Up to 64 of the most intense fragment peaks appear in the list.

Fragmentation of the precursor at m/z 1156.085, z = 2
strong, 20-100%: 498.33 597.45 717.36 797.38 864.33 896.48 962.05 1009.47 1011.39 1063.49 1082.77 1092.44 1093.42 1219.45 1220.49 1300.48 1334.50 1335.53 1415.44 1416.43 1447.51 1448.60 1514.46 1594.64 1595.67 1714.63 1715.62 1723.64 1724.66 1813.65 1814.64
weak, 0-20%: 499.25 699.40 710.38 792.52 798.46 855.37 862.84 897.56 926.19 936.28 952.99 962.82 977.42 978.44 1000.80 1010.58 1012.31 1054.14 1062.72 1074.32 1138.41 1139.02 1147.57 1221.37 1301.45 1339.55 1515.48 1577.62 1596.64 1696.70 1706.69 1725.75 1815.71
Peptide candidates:
- SVSDAKEFIDAHDVSIVGFFK (almost certain)
Formula: C106H159N25O33 | Calculated monoisotopic mass: 2310.1532 Da | Matched intensity: 81% | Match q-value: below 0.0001 | Organism: Bemisia tabaci | Observed mass: 2310.155 Da
Explained peaks: 498.33: y(4); 499.25: y(4) isotope; 710.38: y(6); 717.36: b(7); 797.38: y(7); 798.46: y(7) isotope; 864.33: b(8); 896.48: y(8); 897.56: y(8) isotope; 952.99: y(17)-H2O^2; 962.05: y(17)^2; 977.42: b(9); 978.44: b(9) isotope; 1009.47: b(19)^2; 1011.39: y(9); 1012.31: y(9) isotope; 1074.32: b(10)-H2O; 1092.44: b(10); 1093.42: b(10) isotope; 1219.45: y(11); 1220.49: y(11) isotope; 1300.48: b(12); 1301.45: b(12) isotope; 1334.50: y(12); 1335.53: y(12) isotope; 1415.44: b(13); 1416.43: b(13) isotope; 1447.51: y(13); 1448.60: y(13) isotope; 1514.46: b(14); 1515.48: b(14) isotope; 1577.62: y(14)-NH3; 1594.64: y(14); 1595.67: y(14) isotope; 1696.70: b(16)-H2O; 1706.69: y(15)-NH3; 1714.63: b(16); 1715.62: b(16) isotope; 1723.64: y(15); 1724.66: y(15) isotope; 1813.65: b(17); 1814.64: b(17) isotope

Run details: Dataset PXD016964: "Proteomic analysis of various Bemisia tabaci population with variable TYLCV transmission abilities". Species: Bemisia tabaci. The sample: material: whole adult insects; medium: cotton seedlings. Digested with trypsin. Recorded on LTQ Orbitrap Velos. Fragment masses are of low resolution, good to about 0.5 m/z.